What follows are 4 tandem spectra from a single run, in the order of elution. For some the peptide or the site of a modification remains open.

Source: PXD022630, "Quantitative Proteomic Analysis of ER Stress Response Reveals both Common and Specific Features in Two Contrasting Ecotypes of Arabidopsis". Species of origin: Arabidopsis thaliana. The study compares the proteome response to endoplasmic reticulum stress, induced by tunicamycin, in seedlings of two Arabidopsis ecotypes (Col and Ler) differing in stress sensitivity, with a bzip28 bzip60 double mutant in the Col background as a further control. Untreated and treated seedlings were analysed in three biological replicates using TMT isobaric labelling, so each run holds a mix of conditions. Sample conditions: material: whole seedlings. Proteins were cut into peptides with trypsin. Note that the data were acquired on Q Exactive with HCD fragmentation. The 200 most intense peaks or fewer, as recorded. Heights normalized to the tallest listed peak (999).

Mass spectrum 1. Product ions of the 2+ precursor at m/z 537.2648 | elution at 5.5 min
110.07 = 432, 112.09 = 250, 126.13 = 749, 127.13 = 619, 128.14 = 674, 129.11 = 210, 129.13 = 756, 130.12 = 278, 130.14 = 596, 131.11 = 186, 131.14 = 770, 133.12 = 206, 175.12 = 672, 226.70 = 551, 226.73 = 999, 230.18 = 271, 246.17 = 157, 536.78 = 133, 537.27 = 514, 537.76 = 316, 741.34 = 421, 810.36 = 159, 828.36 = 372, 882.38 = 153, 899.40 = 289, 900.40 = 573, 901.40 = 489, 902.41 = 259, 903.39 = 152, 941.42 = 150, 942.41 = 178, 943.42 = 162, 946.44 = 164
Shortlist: not identified

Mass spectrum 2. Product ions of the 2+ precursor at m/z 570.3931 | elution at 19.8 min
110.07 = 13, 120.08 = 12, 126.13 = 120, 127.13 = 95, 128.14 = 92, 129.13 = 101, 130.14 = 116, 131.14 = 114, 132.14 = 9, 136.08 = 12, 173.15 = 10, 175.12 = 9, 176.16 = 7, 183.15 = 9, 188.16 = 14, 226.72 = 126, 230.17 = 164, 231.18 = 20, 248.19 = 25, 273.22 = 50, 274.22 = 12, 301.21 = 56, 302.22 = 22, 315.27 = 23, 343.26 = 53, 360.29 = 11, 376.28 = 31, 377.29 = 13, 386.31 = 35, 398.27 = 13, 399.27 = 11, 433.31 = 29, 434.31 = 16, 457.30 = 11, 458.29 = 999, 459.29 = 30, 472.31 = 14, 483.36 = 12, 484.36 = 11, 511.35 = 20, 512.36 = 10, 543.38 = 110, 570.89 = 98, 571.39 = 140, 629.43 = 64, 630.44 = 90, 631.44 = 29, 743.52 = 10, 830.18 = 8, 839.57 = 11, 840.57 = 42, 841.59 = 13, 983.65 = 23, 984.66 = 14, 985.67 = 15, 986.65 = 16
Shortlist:
* (+229.16)-APIPVGK(+229.16) (confidence 90%)
Fragment matches:
m/z 376.28: y1
m/z 433.31: y2
m/z 629.43: y4
m/z 839.57: y6
m/z 301.21: b1
m/z 398.27: b2
m/z 511.35: b3
m/z 273.22: a1
m/z 483.36: a3
m/z 230.17: whole tag
m/z 126.13: tag reporter
m/z 127.13: tag reporter
m/z 128.14: tag reporter
m/z 129.13: tag reporter
m/z 130.14: tag reporter
m/z 131.14: tag reporter
m/z 132.14: tag reporter isotope
m/z 231.18: whole tag isotope
m/z 274.22: a1 isotope
m/z 302.22: b1 isotope
m/z 377.29: y1 isotope
m/z 434.31: y2 isotope
m/z 512.36: b3 isotope

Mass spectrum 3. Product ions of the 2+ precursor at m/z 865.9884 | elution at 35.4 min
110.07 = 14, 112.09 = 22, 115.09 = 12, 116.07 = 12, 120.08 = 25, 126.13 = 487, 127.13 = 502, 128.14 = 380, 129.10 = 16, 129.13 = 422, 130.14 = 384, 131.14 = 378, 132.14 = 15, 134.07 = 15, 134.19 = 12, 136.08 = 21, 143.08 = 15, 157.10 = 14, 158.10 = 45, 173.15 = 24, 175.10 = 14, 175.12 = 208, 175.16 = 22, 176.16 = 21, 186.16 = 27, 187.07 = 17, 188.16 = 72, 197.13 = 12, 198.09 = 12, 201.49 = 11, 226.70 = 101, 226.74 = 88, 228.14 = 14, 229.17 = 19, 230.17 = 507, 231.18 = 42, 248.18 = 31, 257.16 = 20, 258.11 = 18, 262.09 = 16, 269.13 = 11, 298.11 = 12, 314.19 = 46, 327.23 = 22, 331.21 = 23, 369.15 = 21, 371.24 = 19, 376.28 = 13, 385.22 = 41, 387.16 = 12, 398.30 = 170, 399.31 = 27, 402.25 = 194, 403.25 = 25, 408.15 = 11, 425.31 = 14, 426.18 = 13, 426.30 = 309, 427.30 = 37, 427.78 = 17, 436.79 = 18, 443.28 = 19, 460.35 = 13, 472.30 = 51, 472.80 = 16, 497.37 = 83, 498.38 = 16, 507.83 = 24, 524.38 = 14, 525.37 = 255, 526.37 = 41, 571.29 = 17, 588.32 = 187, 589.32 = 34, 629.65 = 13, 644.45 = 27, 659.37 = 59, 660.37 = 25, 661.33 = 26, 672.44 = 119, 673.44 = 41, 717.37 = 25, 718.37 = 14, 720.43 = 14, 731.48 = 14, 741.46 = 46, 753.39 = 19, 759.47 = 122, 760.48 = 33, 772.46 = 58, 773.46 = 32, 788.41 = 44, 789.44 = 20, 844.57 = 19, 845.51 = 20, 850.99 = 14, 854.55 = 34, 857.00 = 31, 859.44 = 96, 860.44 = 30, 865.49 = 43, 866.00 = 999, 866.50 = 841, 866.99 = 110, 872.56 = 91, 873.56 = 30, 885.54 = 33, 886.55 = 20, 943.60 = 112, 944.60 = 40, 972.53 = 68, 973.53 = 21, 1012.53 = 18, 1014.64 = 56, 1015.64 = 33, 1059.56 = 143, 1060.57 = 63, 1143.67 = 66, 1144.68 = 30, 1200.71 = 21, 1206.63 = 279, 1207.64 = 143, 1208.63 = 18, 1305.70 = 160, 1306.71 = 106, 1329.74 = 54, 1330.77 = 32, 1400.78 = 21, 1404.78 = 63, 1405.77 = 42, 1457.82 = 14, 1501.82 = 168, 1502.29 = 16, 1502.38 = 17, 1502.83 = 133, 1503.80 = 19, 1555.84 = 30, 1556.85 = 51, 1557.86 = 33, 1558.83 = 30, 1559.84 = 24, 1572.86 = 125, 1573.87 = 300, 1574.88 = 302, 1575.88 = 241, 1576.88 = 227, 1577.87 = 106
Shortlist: no peptide assigned

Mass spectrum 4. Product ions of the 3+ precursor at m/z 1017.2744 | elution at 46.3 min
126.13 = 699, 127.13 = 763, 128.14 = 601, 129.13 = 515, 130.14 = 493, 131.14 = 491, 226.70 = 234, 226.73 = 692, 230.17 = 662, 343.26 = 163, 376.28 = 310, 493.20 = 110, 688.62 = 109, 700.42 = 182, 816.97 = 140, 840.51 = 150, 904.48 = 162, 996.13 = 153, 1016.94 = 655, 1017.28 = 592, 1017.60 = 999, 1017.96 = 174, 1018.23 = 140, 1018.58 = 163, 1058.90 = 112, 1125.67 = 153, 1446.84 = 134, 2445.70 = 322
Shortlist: no confident match